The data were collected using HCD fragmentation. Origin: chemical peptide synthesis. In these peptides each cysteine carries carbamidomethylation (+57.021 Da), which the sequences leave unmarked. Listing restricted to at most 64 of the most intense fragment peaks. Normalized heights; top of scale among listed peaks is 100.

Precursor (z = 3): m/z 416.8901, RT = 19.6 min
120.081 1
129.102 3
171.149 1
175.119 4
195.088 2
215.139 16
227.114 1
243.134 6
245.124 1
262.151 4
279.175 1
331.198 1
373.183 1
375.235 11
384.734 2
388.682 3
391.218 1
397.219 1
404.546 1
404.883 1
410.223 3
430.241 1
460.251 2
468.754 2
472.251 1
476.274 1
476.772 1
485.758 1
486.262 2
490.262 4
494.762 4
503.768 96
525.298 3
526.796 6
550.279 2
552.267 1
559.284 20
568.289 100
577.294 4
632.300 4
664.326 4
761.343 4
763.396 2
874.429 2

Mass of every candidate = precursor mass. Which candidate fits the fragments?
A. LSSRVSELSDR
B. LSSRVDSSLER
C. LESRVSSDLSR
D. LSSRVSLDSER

Best fit: C
How many b and y ions does each candidate match? 3 for A, 2 for B, 13 for C and 2 for D.

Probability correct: 99%
Annotated peaks:
* 175.119 = y1
* 215.139 = a2
* 243.134 = b2
* 245.124 = y2-NH3
* 262.151 = y2
* 373.183 = internal ESR
* 375.235 = y3
* 430.241 = internal SRVS
* 460.251 = y8++
* 472.251 = y4-H2O
* 486.262 = b4
* 490.262 = y4
* 494.762 = y9-H2O++
* 503.768 = y9++
* 559.284 = y5-H2O
* 568.289 = y10++
* 577.294 = y5
* 664.326 = y6
* 763.396 = y7
* 874.429 = b8